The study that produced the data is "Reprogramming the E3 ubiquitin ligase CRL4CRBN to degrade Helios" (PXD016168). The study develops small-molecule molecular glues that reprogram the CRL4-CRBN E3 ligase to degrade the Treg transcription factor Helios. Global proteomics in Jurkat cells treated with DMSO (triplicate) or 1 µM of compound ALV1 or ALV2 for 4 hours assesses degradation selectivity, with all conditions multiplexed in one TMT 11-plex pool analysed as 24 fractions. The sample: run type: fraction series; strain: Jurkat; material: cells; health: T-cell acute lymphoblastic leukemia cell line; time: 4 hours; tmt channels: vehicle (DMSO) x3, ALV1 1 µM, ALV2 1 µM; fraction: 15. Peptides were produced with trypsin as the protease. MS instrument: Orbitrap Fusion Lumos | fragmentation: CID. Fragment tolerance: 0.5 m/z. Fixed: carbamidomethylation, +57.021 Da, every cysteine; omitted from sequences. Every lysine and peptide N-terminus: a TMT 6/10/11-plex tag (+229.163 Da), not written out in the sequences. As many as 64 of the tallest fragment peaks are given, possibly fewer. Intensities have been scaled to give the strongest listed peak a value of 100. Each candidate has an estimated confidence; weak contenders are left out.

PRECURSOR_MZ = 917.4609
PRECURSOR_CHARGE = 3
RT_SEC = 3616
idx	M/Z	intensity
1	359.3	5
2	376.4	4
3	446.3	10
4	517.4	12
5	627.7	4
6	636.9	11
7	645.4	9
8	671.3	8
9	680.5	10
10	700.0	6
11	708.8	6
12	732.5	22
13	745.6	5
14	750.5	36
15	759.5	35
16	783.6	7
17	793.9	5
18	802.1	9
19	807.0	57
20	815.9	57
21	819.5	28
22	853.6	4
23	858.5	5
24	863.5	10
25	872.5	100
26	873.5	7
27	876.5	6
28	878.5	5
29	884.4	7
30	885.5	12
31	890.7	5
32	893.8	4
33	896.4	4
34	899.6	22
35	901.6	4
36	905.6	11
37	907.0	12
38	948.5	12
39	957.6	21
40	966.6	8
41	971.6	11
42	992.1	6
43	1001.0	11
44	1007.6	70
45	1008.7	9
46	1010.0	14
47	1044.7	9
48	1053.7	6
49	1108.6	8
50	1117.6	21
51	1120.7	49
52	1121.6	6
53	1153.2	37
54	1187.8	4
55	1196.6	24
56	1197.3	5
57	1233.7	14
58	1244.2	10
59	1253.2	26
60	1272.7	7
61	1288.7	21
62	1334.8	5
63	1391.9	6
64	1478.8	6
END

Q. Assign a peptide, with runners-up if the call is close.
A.
#1 SSHLEETGSDSGTLLSTSSQASLAR, probability 0.99

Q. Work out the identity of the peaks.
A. 872.5 = b15²⁺; 1007.6 = y10; 815.9 = b14²⁺; 807.0 = b14-H2O²⁺; 1120.7 = y11; 1153.2 = b21²⁺; 750.5 = b13-H2O²⁺; 759.5 = b13²⁺; 819.5 = y8; 1253.2 = b23²⁺; 1196.6 = b22²⁺; 732.5 = y7; 1288.7 = b24²⁺; 957.6 = b17-H2O²⁺; 1117.6 = b20²⁺; 1233.7 = y12; 1010.0 = b18²⁺; 517.4 = y5; 907.0 = b16-H2O²⁺; 636.9 = b10²⁺; 1001.0 = b18-H2O²⁺; 1244.2 = b23-H2O²⁺; 863.5 = b15-H2O²⁺; 680.5 = b11²⁺; 446.3 = y4; 645.4 = y6; 1044.7 = b19-H2O²⁺; 1008.7 = y10 isotope; 1108.6 = b20-H2O²⁺; 966.6 = b17²⁺; 1272.7 = b10; 783.6 = b5; 1478.8 = y15; 1391.9 = y14; 1121.6 = y11 isotope; 1053.7 = b19²⁺; 700.0 = b12-H2O²⁺; 708.8 = b12²⁺; 1334.8 = y13; 359.3 = y3; 376.4 = a2; 1187.8 = b22-H2O²⁺

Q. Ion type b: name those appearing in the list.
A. b5, b10, b11, b12, b13, b14, b15, b17, b18, b19, b20, b21, b22, b23 and b24.